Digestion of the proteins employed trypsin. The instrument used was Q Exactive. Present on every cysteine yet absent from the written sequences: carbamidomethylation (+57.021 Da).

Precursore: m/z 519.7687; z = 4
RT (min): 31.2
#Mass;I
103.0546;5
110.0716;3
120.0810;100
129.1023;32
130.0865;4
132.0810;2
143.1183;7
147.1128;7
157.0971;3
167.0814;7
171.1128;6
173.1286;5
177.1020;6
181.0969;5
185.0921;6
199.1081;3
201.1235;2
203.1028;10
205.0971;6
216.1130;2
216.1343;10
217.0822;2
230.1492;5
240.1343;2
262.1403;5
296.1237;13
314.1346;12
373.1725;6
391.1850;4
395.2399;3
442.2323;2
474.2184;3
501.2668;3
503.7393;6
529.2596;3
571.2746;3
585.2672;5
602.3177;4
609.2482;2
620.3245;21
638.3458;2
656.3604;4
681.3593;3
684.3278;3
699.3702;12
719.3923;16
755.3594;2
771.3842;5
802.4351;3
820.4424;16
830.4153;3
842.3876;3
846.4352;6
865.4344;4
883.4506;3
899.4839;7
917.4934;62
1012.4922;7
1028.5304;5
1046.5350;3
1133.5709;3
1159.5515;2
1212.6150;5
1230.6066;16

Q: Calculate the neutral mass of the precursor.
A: The expression (m/z − 1.00728) × 4 evaluates to 2075.046 Da.

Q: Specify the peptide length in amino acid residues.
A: The peptide has 19 residues.

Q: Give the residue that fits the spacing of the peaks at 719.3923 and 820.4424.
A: The gap comes to 101.0501. The residue that fits is threonine (T), residue mass 101.0477.

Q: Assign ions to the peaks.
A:
imm(F): 120.0810
y1-H2O: 129.1023
y1-NH3: 130.0865
int(GL-CO): 143.1183
y1: 147.1128
int(PS-CO): 157.0971
int(PS-H2O): 167.0814
int(GL): 171.1128
int(LS-CO): 173.1286
a2: 177.1020
int(PT-H2O): 181.0969
int(PS): 185.0921
int(PT): 199.1081
int(LS): 201.1235
b2: 205.0971
int(SK): 216.1343
int(SE): 217.0822
int(TK): 230.1492
y2: 262.1403
int(PSE-H2O): 296.1237
int(PSE): 314.1346
y3-H2O: 373.1725
y3: 391.1850
int(KPSE): 442.2323
int(TKED): 474.2184
y4-H2O: 501.2668
b11-H2O++: 571.2746
y5-H2O: 602.3177
y5: 620.3245
int(PTVTKE): 656.3604
y6: 719.3923
y7-H2O: 802.4351
y7: 820.4424
b8: 846.4352
y8-H2O: 899.4839
y8: 917.4934
y9-H2O: 1028.5304
y9: 1046.5350
y10: 1133.5709
y11-H2O: 1212.6150

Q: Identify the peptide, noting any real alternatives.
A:
1. FGLSKPSEPSEPTVTKEDK - firm, 99%